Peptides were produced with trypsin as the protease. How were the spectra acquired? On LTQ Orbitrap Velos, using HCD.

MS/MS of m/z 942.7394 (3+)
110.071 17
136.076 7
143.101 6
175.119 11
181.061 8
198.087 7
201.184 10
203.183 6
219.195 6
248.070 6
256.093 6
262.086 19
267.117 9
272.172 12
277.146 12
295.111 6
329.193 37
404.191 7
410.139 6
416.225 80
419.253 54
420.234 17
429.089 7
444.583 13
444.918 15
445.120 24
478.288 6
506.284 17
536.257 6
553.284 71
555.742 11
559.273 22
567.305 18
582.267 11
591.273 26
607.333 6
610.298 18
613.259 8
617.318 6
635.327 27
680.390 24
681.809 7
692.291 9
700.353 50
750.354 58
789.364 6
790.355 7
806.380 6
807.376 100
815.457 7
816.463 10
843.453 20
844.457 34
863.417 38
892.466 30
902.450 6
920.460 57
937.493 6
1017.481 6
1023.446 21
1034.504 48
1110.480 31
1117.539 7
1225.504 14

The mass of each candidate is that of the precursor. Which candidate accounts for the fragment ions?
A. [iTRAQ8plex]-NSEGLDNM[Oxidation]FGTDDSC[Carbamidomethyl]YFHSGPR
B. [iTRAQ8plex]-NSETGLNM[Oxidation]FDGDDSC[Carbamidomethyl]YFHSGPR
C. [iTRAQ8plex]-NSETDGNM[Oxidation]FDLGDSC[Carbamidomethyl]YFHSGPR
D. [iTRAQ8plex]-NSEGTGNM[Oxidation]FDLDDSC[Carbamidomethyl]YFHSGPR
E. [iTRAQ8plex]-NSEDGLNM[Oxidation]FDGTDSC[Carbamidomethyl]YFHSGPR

Which one? E, [iTRAQ8plex]-NSEDGLNM[Oxidation]FDGTDSC[Carbamidomethyl]YFHSGPR.

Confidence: 99%
Annotated peaks: 110.071 = H immonium; 136.076 = Y immonium; 175.119 = y(1); 248.070 = int(SC[Carbamidomethyl]); 262.086 = int(NM[Oxidation]); 267.117 = int(M[Oxidation]F-CO); 272.172 = y(2); 277.146 = y(5)^2; 295.111 = int(M[Oxidation]F); 329.193 = y(3); 410.139 = int(M[Oxidation]FD); 416.225 = y(4); 419.253 = b(1); 478.288 = a(2); 506.284 = b(2); 536.257 = y(5)-NH3; 553.284 = y(5); 555.742 = y(9)^2; 607.333 = a(3); 613.259 = y(10)^2; 617.318 = b(3)-H2O; 635.327 = b(3); 692.291 = y(12)^2; 700.353 = y(6); 750.354 = b(4); 789.364 = b(5)-H2O; 790.355 = b(5)-NH3; 807.376 = b(5); 863.417 = y(7); 892.466 = a(6); 902.450 = b(6)-H2O; 920.460 = b(6); 1017.481 = b(7)-NH3; 1023.446 = y(8); 1034.504 = b(7); 1110.480 = y(9); 1117.539 = b(8)-CH4SO; 1225.504 = y(10)